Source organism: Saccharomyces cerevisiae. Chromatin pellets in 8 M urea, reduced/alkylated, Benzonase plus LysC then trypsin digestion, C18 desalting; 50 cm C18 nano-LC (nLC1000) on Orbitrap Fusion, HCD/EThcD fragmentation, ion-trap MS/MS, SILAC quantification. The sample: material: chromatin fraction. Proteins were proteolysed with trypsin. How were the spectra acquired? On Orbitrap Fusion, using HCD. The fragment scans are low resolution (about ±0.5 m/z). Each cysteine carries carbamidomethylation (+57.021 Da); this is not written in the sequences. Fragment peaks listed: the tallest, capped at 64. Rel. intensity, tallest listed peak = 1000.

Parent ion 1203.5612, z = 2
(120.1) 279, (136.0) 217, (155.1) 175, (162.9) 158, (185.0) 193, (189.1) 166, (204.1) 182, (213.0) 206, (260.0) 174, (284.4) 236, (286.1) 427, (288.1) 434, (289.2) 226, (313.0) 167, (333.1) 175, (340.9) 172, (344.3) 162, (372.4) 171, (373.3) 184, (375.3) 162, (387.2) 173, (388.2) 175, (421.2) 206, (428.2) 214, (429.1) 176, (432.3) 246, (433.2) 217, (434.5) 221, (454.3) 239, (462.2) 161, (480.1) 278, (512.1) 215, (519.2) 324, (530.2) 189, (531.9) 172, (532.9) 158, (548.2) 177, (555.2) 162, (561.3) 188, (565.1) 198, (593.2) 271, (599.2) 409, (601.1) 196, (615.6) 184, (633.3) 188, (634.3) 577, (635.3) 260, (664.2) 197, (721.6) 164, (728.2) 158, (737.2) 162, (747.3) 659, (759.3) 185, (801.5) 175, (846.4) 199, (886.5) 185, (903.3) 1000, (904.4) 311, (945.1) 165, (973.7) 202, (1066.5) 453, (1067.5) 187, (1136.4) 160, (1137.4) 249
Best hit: GDIFCVGSGQTFAYGVLDSNYK[+8.0142] - 0.99
Elemental formula: C101[13C]6H156N24[15N]2O35S | Calculated mass: 2405.1089 Da | Precursor error: -0.4 ppm | Share of listed intensity explained: 39% | Backbone bonds with an ion: 10 of 21 | From protein: Proteasome subunit beta type-5 (PRE2, P30656) | Location: 199-220 | Species: Saccharomyces cerevisiae | Order not fixed by the main ion series: G1-I3, F4-C5, V6-F12, S19-Y21
Fragment assignments:
120.1: immonium F
136.0: immonium Y
155.1: y1
286.1: b3
519.2: y4
565.1: a5
593.2: b5
634.3: y5
635.3: y5 M+1
664.2: a6
747.3: y6
846.4: y7
903.3: y8
904.4: y8 M+1
1066.5: y9
1067.5: y9 M+1
1137.4: y10